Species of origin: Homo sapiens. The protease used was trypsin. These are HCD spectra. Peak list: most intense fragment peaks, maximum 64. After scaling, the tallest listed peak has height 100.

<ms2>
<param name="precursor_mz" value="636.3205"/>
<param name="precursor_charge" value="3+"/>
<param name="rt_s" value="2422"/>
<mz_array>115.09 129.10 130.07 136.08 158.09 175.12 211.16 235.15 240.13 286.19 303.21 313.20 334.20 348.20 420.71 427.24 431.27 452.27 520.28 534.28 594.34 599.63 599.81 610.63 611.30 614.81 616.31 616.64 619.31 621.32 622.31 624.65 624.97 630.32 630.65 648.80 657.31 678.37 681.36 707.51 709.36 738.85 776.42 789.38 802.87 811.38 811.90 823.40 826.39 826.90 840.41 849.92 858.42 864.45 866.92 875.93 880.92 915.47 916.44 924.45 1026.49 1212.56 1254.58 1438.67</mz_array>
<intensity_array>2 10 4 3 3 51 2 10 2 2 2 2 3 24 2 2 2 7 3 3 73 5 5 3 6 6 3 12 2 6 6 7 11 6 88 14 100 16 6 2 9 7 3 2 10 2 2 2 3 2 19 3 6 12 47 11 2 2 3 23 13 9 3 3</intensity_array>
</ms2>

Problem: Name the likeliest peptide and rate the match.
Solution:
- RVGRPEWWMDYQKR (99%)

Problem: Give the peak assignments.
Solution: y1 (175.12); y2 (303.21); y3 (431.27); y4 (594.34); y5 (709.36); y6 (840.41); y6++ (420.71); y7 (1026.49); y8 (1212.56); y10 (1438.67); y12++ (826.39); y13++ (875.93); b3 (313.20); b4++ (235.15); b6++ (348.20); b8++ (534.28); b9++ (599.81); b10++ (657.31); b11++ (738.85); b12++ (802.87); b13++ (866.92); y1-NH3 (158.09); y2-NH3 (286.19); b4-NH3 (452.27); b6-NH3 (678.37); b7-NH3 (864.45); b10-NH3++ (648.80); b13-NH3++ (858.42); parent-H2O+++ (630.32); parent-NH3+++ (630.65); imm Y (136.08)

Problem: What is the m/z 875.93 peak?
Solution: At m/z 875.93: y13++, corresponding to the last 13 residues (VGRPEWWMDYQKR), charge 2+.